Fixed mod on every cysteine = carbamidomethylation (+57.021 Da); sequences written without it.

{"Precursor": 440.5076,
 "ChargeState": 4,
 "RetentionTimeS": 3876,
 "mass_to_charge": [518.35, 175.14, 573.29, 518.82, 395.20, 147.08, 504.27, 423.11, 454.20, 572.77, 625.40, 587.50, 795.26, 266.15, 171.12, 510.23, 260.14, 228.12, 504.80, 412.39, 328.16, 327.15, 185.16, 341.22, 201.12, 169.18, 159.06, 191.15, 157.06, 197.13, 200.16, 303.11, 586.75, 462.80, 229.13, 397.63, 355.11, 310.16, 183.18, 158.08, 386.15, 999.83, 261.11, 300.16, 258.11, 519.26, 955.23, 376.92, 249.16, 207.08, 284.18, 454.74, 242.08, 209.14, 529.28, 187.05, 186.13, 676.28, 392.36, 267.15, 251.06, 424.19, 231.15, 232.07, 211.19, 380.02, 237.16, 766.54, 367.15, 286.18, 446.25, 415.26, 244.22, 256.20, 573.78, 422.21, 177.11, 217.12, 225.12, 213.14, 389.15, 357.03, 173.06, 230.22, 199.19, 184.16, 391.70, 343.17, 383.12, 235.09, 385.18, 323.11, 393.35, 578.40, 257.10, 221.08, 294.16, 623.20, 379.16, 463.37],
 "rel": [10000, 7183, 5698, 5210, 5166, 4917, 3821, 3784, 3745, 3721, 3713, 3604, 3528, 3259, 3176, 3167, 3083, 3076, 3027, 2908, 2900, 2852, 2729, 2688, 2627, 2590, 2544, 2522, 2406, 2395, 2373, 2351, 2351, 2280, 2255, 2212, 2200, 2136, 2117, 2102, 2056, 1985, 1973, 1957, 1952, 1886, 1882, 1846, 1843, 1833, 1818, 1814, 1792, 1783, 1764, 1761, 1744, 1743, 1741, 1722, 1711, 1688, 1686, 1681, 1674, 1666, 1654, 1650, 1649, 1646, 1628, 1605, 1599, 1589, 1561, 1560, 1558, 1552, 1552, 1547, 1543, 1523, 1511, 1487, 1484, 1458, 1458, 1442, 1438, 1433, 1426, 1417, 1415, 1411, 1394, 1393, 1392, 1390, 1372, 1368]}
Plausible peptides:
* RAGNARPAIQHVLDLK - 99%
PTMs: none
Calculated monoisotopic mass: 1758.0013 Da
Error: +0.0 ppm
Explained intensity: 16%
Cleavages seen: 7 of 15
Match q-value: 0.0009
Measured neutral mass: 1758.001 Da
Assigned peaks: 147.08 = y1 +K, 260.14 = y2 +L, 587.50 = y5 +VLD, 766.54 = y14 2+, 228.12 = b2 +RA, 397.63 = b8 2+, 454.20 = b9 2+ +I, 518.35 = b10 2+ +Q, 586.75 = b11 2+ +H, 200.16 = a2 or b4 2+

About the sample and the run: Species sampled: Escherichia coli. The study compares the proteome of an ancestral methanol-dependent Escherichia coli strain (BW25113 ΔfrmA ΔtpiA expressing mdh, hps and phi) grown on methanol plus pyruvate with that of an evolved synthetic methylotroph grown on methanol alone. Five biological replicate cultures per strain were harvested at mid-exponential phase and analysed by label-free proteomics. Conditions of this sample: material: cells. Enzyme: trypsin. The instrument in this experiment was Orbitrap Fusion Lumos. MS2 resolution: low (0.5 m/z tolerance).